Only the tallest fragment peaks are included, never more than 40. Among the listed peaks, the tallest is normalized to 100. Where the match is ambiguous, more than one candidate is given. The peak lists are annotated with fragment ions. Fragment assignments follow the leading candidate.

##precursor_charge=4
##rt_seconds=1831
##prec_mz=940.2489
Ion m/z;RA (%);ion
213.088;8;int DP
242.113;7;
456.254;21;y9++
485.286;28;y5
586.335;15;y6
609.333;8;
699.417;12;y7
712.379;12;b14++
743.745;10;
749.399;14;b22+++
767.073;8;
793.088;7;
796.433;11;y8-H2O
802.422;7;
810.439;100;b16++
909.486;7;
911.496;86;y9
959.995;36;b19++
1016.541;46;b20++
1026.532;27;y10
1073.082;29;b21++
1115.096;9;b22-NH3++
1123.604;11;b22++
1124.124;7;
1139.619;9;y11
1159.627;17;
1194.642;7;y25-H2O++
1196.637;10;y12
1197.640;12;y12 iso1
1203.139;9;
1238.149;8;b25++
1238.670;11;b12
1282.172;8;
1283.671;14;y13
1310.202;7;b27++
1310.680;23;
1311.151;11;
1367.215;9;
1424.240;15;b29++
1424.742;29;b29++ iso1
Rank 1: AAEVRRENGLAANAPVPSDLITASASGLDPDITPAAAR (90%)
Calculated mass: 3756.9395 Da
Matched intensity: 81%
Bonds covered: 15 of 37
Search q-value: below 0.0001
From protein: Potassium-transporting ATPase KdpC subunit (kdpC, A0A8S0VXW0)
Location: 103-140
Taxon: Acididesulfobacillus acetoxydans
Precursor neutral mass: 3756.966 Da

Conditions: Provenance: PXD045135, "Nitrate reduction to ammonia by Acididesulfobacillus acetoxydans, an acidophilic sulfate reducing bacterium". The sample analysed here came from Acididesulfobacillus acetoxydans. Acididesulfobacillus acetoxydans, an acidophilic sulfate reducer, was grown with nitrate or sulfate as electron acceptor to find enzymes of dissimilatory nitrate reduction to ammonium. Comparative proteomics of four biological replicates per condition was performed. Recorded for this sample: strain: DSM 29876; material: cells; medium: anoxic basal medium with glycerol and yeast extract; time: mid-exponential phase; treatment: sulfate as electron acceptor (20 mM sulfate). Digestion was done with trypsin. Setup: Orbitrap Exploris 480, HCD.